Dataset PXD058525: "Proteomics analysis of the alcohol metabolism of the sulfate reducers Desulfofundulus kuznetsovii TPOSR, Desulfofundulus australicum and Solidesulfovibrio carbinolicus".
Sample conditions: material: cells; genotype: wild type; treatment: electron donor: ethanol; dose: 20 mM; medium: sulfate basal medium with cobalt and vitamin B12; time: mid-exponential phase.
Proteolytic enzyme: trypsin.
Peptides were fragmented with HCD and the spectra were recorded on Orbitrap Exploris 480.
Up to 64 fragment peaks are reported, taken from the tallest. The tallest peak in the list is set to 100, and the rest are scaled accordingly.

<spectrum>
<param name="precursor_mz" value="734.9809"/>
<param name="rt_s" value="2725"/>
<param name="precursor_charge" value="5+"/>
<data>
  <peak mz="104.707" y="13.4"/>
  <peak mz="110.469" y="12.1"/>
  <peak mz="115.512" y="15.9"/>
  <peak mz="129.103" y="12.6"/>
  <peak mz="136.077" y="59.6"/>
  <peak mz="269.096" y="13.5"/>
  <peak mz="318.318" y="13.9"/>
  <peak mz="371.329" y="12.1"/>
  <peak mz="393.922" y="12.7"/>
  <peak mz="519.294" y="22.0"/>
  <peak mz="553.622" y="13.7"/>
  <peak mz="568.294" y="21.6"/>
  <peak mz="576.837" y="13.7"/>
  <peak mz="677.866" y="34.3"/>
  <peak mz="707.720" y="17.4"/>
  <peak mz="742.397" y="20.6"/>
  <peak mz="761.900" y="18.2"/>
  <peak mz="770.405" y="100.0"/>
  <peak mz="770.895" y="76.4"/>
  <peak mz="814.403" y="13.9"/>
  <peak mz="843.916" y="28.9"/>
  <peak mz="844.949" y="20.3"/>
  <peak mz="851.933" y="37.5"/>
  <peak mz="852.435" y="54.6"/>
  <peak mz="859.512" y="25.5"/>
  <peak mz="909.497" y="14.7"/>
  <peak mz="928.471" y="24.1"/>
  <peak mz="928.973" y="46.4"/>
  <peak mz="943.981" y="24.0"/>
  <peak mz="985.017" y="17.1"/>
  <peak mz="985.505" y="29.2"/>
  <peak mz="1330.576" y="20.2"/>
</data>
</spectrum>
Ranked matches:
1. LDDRGEDGMDLIKNIVALYGQSDGHVQVLSASVR, 0.90
PTMs: none
Molecular formula: C156H256N46O54S
Calculated monoisotopic mass: 3669.8421 Da
Precursor mass error: +7.1 ppm
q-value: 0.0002
Protein: Transaldolase (C3Y92_19340, A0A4P6HR27)
Residues: 169-202
Residues whose order the peaks leave open: L1-V16, G20-Q21, S22-D23, G24-V26, Q27-L29, S30-R34
Peak labels: 519.294 -> y5 | 859.512 -> y8 | 576.837 -> y11^2+ | 677.866 -> y13^2+ | 770.405 -> y15^2+ | 851.933 -> y16^2+ | 568.294 -> y16^3+ | 943.981 -> y18^2+ | 928.471 -> b17^2+ | 985.017 -> b18^2+ | 761.900 -> y15-NH3^2+ | 136.077 -> imm. Y | 852.435 -> y16^2+ isotope | 928.973 -> b17^2+ isotope